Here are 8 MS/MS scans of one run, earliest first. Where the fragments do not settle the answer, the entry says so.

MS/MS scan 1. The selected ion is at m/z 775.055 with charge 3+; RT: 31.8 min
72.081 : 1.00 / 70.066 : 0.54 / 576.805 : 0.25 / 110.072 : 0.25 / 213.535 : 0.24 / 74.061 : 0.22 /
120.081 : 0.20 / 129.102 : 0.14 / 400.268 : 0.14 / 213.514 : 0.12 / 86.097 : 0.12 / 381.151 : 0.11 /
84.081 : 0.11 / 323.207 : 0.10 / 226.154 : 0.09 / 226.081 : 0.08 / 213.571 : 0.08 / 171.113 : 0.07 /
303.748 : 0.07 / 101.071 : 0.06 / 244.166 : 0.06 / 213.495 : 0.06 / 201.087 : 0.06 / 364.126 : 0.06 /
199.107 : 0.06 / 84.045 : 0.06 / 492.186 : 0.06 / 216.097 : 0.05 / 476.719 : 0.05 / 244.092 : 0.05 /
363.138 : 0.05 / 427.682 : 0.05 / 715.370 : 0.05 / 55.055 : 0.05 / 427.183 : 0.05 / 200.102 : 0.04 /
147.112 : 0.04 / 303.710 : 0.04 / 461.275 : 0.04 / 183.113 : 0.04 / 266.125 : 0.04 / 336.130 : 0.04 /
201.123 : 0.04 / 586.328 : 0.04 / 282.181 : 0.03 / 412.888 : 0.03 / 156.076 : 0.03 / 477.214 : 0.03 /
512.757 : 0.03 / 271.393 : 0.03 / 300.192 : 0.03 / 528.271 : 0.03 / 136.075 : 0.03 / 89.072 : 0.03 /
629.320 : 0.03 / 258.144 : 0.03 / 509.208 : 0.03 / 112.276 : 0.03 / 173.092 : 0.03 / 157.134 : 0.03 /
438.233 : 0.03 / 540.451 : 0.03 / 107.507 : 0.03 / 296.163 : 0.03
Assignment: QDHQNTFVVTPPKDEADRPK at M+1 (99%)
Molecular formula: C100H156N30O34
Monoisotopic mass: 2321.1400 Da
Share of listed intensity explained: 78%
Matched peaks: 70.066 -> imm. P; 72.081 -> imm. V; 74.061 -> y1++; 84.045 -> imm. E-H2O; 84.081 -> imm. K-NH3; 101.071 -> a1+; 110.072 -> imm. H; 120.081 -> imm. F; 129.102 -> y1-H2O+; 147.112 -> y1+; 171.113 -> TP-CO internal; 173.092 -> EA-CO internal; 183.113 -> VT-H2O internal; 199.107 -> TP internal; 201.087 -> EA internal; 201.123 -> VT internal; 216.097 -> a2+; 226.081 -> b2-H2O+; 226.154 -> y2-H2O+; 244.092 -> b2+; 244.166 -> y2+; 266.125 -> HQ internal; 282.181 -> VVT-H2O internal; 300.192 -> VVT internal; 323.207 -> PPK internal; 363.138 -> b3-H2O+; 364.126 -> b3-NH3+; 381.151 -> b3+; 400.268 -> y3+; 427.183 -> b7-H2O++; 427.682 -> b7-NH3++; 438.233 -> PPKD internal; 476.719 -> b8-H2O++; 477.214 -> b8-NH3++; 492.186 -> b4-NH3+; 509.208 -> b4+; 528.271 -> y9++; 576.805 -> y10++; 586.328 -> y5+; 715.370 -> y6+

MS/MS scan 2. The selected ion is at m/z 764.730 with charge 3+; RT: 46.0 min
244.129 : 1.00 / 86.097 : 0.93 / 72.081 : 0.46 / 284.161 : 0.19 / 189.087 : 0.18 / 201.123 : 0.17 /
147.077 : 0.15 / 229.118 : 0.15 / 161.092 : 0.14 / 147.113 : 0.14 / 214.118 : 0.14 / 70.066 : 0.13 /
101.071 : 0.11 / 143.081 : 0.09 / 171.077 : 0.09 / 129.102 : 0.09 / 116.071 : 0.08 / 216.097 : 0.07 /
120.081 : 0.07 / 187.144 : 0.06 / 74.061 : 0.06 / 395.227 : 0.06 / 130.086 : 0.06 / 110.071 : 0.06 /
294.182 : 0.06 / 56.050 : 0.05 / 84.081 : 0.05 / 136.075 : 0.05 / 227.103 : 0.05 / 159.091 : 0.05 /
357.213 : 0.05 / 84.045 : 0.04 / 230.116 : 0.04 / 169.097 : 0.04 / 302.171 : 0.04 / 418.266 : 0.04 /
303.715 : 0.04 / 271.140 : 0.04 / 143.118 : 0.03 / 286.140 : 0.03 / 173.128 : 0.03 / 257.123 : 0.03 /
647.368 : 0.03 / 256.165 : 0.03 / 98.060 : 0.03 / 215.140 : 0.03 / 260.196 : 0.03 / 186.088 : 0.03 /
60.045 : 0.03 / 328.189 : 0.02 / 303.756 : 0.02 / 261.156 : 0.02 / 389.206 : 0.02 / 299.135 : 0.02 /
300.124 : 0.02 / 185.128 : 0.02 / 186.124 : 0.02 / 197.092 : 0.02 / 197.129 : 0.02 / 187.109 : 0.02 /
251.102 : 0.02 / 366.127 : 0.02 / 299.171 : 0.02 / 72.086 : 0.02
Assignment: STLSQTIM(ox)GHPAYQITQGTIK at M+1 (55%)
Matched peaks: 60.045 -> a1+; 70.066 -> imm. P; 74.061 -> y1++; 84.045 -> imm. Q-NH3; 84.081 -> imm. K-NH3; 86.097 -> imm. L/I; 101.071 -> imm. Q; 110.071 -> imm. H; 129.102 -> y1-H2O+; 130.086 -> y1-NH3+; 136.075 -> imm. Y; 147.113 -> y1+; 161.092 -> a2+; 169.097 -> PA internal; 171.077 -> b2-H2O+; 186.088 -> QG internal; 187.144 -> TL-CO internal; 189.087 -> b2+; 197.129 -> TL-H2O internal; 201.123 -> y4-NH3++; 215.140 -> TL internal; 216.097 -> SQ internal; 260.196 -> y2+; 284.161 -> b3-H2O+; 302.171 -> b3+; 389.206 -> b4+; 418.266 -> y4+; 647.368 -> y6+

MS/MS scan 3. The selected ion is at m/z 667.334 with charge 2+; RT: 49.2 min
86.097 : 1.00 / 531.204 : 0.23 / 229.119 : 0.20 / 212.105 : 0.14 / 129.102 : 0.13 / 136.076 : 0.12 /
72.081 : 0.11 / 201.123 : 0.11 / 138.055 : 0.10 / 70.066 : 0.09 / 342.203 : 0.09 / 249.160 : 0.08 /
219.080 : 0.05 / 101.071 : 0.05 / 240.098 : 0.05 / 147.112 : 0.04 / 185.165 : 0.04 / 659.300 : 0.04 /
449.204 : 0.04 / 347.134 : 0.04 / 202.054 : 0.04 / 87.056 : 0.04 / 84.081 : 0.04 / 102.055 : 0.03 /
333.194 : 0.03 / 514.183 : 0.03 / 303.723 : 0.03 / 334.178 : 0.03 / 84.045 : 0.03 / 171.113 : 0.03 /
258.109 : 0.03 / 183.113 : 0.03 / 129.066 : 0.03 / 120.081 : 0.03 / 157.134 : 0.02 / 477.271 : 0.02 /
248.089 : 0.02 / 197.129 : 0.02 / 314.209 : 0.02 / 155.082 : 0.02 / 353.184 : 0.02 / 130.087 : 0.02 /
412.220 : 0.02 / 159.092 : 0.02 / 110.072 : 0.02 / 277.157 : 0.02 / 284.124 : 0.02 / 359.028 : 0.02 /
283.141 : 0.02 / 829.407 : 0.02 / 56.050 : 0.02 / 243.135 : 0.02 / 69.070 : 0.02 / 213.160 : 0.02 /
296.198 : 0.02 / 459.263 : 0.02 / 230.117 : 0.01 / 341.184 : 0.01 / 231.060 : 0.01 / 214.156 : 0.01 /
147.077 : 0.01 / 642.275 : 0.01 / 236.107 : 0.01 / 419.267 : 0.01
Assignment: IDLYGIKPN(deam)AND (65%); alternatively IDLYGIKPNAN(deam)D (30%)
Species: Fructobacillus tropaeoli
Matched peaks (top candidate): 70.066 -> imm. P; 84.081 -> imm. K-NH3; 86.097 -> imm. L/I; 87.056 -> imm. N; 136.076 -> imm. Y; 171.113 -> GI internal; 201.123 -> a2+; 229.119 -> b2+; 231.060 -> y2-NH3+; 248.089 -> y2+; 249.160 -> LY-CO internal; 277.157 -> LY internal; 284.124 -> PN(deam)A internal; 314.209 -> a3+; 334.178 -> LYG internal; 341.184 -> KPN(deam) internal; 342.203 -> b3+; 412.220 -> KPN(deam)A internal; 449.204 -> DLYG internal; 514.183 -> y5-NH3+; 531.204 -> y5+; 642.275 -> y6-NH3+; 659.300 -> y6+; 829.407 -> y8+

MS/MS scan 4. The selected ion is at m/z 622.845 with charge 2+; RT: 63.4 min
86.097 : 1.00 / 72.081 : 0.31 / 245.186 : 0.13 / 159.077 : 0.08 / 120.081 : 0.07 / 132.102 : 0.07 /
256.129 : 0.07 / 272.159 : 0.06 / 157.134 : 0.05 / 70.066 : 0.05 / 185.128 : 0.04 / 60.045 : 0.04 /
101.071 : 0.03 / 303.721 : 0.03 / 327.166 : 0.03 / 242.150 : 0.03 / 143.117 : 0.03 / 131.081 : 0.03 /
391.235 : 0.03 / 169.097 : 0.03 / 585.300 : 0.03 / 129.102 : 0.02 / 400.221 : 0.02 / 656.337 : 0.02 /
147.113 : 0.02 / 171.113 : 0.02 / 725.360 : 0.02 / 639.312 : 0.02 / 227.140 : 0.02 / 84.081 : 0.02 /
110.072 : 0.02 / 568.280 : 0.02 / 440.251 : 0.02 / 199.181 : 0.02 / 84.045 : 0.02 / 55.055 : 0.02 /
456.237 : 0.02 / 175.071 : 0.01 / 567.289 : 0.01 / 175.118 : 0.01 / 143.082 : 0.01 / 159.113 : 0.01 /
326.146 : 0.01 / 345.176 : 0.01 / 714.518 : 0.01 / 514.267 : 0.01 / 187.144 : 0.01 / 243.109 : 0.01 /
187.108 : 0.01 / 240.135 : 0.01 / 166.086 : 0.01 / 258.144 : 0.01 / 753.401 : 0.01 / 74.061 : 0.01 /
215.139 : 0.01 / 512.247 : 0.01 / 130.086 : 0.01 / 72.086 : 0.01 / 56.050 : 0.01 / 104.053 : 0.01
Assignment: SALQNAASVSALL (99%)
Molecular formula: C53H93N15O19
Monoisotopic mass: 1243.6772 Da
Share of listed intensity explained: 76%
Species: Fructobacillus tropaeoli
Matched peaks: 60.045 -> a1+; 72.081 -> imm. V; 84.045 -> imm. Q-NH3; 86.097 -> imm. L/I; 101.071 -> imm. Q; 131.081 -> a2+; 132.102 -> y1+; 143.082 -> AA internal; 157.134 -> AL-CO internal; 159.077 -> b2+; 159.113 -> SV-CO internal; 169.097 -> SV-H2O internal; 185.128 -> AL internal; 187.108 -> SV internal; 240.135 -> ASV-H2O internal; 242.150 -> LQ internal; 243.109 -> QN internal; 245.186 -> y2+; 258.144 -> ASV internal; 272.159 -> b3+; 345.176 -> ASVS internal; 400.221 -> b4+; 514.267 -> b5+; 567.289 -> b6-H2O+; 585.300 -> b6+; 639.312 -> b7-NH3+; 656.337 -> b7+; 725.360 -> b8-H2O+

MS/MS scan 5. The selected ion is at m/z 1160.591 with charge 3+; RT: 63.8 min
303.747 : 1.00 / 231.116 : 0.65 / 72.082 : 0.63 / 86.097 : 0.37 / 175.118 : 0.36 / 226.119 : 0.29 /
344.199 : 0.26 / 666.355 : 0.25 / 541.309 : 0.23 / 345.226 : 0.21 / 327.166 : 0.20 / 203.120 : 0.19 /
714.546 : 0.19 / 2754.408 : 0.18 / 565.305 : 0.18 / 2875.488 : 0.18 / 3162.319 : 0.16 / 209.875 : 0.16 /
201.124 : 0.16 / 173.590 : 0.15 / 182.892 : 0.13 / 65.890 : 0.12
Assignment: VMLPQTTVLSDQSESNAVVTVAGNADLATGYAVR at M+2 (55%)
Matched peaks: 72.082 -> imm. V; 86.097 -> imm. L/I; 175.118 -> y1+; 201.124 -> TV internal; 203.120 -> a2+; 226.119 -> PQ internal; 231.116 -> b2+; 327.166 -> PQT internal; 344.199 -> b3+; 345.226 -> y3+; 565.305 -> y5+; 666.355 -> y6+

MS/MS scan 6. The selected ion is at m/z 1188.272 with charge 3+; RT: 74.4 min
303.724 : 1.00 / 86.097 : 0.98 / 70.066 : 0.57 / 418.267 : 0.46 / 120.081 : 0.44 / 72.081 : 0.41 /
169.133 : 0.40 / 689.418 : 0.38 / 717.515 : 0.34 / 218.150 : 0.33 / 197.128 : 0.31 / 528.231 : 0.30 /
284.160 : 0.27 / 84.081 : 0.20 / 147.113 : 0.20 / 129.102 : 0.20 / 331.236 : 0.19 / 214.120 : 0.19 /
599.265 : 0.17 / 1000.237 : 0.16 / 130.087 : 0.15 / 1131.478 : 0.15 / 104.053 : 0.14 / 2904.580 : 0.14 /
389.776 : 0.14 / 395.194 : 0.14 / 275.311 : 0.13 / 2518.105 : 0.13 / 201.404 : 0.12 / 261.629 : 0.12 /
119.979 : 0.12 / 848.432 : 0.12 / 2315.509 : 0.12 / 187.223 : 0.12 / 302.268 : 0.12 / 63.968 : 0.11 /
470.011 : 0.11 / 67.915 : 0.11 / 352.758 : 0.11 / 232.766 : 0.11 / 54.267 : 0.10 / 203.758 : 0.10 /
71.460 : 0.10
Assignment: GGVMASQGVGGLSGAFIPVSEDAGMIDAVQAGTLSLAK at M+1 (60%)
Matched peaks: 70.066 -> imm. P; 72.081 -> imm. V; 84.081 -> imm. K-NH3; 86.097 -> imm. L/I; 104.053 -> imm. M; 120.081 -> imm. F; 129.102 -> y1-H2O+; 130.087 -> y1-NH3+; 147.113 -> y1+; 169.133 -> PV-CO internal; 197.128 -> PV internal; 214.120 -> b3+; 218.150 -> y2+; 284.160 -> PVS internal; 331.236 -> y3+; 418.267 -> y4+; 528.231 -> PVSED internal; 599.265 -> PVSEDA internal; 689.418 -> y7+

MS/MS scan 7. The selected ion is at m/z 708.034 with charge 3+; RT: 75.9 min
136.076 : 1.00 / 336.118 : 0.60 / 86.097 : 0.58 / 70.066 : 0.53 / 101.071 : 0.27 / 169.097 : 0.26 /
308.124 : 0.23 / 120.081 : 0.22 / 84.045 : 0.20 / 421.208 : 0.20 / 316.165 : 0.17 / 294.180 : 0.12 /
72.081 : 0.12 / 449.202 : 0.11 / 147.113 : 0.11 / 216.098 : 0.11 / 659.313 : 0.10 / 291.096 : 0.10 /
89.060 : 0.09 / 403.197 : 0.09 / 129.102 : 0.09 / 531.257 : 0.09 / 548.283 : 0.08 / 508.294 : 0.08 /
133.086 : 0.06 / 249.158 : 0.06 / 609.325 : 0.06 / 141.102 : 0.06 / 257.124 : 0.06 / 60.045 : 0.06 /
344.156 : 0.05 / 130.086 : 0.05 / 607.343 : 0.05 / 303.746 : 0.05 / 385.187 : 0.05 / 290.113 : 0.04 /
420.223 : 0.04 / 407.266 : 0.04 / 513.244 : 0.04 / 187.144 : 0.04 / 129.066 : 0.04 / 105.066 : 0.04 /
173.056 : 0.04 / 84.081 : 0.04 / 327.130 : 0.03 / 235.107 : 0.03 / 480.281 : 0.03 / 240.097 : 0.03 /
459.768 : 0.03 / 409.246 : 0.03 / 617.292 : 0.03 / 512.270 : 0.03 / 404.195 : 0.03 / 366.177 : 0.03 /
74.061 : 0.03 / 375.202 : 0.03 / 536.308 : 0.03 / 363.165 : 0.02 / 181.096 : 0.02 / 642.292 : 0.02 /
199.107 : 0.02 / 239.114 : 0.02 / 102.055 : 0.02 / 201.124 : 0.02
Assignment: N(deam)GYIPAFSQQPPTLAEIFK (95%)
Molecular formula: C100H148N22O29
Monoisotopic mass: 2121.0783 Da
Share of listed intensity explained: 85%
Matched peaks: 60.045 -> imm. S; 70.066 -> imm. P; 74.061 -> y1++; 84.045 -> imm. E-H2O; 84.081 -> imm. K-NH3; 86.097 -> imm. L/I; 101.071 -> imm. Q; 102.055 -> imm. E; 120.081 -> imm. F; 129.102 -> y1-H2O+; 130.086 -> y1-NH3+; 136.076 -> imm. Y; 141.102 -> PA-CO internal; 147.113 -> y1+; 169.097 -> PA internal; 173.056 -> b2+; 181.096 -> PT-H2O internal; 199.107 -> PT internal; 216.098 -> SQ internal; 235.107 -> FS internal; 257.124 -> QQ internal; 294.180 -> y2+; 308.124 -> a3+; 316.165 -> PAF internal; 336.118 -> b3+; 344.156 -> SQQ internal; 363.165 -> FSQ internal; 403.197 -> PAFS internal; 407.266 -> y3+; 409.246 -> PPTL internal; 421.208 -> a4+; 449.202 -> b4+; 459.768 -> y8++; 480.281 -> PPTLA internal; 508.294 -> y9++; 512.270 -> PTLAE internal; 531.257 -> PAFSQ internal; 536.308 -> y4+; 607.343 -> y5+; 609.325 -> PPTLAE internal; 617.292 -> b6+; 659.313 -> PAFSQQ internal

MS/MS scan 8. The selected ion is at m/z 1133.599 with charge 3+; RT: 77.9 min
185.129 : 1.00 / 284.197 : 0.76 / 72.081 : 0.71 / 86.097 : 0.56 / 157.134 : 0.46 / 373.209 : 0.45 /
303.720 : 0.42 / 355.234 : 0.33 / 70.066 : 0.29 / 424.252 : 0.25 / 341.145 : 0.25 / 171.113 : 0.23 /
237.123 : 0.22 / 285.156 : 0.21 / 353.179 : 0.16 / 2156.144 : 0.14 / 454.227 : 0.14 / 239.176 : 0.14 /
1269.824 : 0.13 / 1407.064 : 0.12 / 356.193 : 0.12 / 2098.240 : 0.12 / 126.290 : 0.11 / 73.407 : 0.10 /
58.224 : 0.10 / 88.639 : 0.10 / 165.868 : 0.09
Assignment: AIVANPDQLILPSGIDHYSTDLAAFLSSLPEK at M+3 (55%)
Matched peaks: 70.066 -> imm. P; 72.081 -> imm. V; 86.097 -> imm. L/I; 157.134 -> a2+; 171.113 -> VA internal; 185.129 -> b2+; 284.197 -> b3+; 285.156 -> VAN internal; 341.145 -> PDQ internal; 355.234 -> b4+; 373.209 -> y3+; 454.227 -> PDQL internal

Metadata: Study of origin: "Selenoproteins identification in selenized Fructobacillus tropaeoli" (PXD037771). The biological material was derived from Fructobacillus tropaeoli. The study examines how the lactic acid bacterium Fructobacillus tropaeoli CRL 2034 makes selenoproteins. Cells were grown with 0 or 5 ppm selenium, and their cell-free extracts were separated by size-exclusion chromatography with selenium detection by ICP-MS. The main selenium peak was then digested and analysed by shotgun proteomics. The sample was digested using trypsin. Instrument: Q Exactive HF, HCD.